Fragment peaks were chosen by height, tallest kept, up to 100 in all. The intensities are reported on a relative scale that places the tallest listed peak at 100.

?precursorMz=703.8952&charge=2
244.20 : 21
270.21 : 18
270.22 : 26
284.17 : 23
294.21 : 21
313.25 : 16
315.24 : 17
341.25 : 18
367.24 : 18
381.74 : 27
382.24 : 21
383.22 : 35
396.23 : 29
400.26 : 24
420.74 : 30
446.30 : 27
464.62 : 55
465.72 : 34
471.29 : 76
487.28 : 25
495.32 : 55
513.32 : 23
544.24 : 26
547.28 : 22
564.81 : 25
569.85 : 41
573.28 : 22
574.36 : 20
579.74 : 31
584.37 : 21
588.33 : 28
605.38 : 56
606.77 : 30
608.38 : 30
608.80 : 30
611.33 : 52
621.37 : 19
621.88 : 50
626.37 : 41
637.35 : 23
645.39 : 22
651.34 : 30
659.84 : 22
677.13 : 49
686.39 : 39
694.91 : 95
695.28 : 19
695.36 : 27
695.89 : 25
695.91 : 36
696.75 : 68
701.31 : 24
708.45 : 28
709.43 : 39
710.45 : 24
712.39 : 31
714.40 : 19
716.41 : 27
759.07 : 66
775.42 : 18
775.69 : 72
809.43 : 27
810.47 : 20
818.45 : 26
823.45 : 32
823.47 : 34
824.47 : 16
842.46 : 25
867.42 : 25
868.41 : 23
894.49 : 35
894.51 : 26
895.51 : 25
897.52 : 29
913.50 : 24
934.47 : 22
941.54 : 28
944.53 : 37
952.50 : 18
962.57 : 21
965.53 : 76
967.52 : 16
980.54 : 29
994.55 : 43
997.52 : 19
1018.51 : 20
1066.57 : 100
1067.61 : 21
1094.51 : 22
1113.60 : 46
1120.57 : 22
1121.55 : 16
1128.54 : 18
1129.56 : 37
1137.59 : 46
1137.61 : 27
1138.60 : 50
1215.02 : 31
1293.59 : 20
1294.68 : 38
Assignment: IGVATAADTLVTKF
P(correct): 99%
Modifications: none | Mass error: -4.1 ppm | Share of listed intensity explained: 25% | Cleavages seen: 9 of 13 | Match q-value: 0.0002 | From protein: Palmitoyl-protein thioesterase ABHD10, mitochondrial (ABHD10, Q9NUJ1) | Location: 173-186 | Order not fixed by the main ion series: G2-V3, T9-L10, V11-T12, K13-F14
Identified fragments:
| m/z | ion |
|---|---|
| 270.22 | b3 |
| 294.21 | y2 |
| 313.25 | a4 |
| 341.25 | b4 |
| 495.32 | b6-H2O |
| 513.32 | b6 |
| 584.37 | b7 |
| 694.91 | precursor-H2O++ |
| 708.45 | y6 |
| 823.47 | y7 |
| 824.47 | y7 13C |
| 894.49 | y8 |
| 913.50 | b10 |
| 965.53 | y9 |
| 994.55 | b11-H2O |
| 1066.57 | y10 |
| 1067.61 | y10 13C |
| 1113.60 | b12 |
| 1120.57 | y11-NH3 |
| 1121.55 | y11-NH3 13C |
| 1137.59 | y11 |
| 1293.59 | y13 |

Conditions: Sample: Homo sapiens. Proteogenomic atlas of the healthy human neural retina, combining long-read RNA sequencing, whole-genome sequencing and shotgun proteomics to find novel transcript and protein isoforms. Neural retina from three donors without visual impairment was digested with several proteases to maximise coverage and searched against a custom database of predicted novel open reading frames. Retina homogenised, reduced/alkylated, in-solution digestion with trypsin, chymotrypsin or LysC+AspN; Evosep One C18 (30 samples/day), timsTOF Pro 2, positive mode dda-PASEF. Sample conditions: material: neural retina; clinical group: healthy (no visual impairment). Enzyme: chymotrypsin. MS instrument: timsTOF Pro 2. Fragment masses are of low resolution, good to about 0.5 m/z.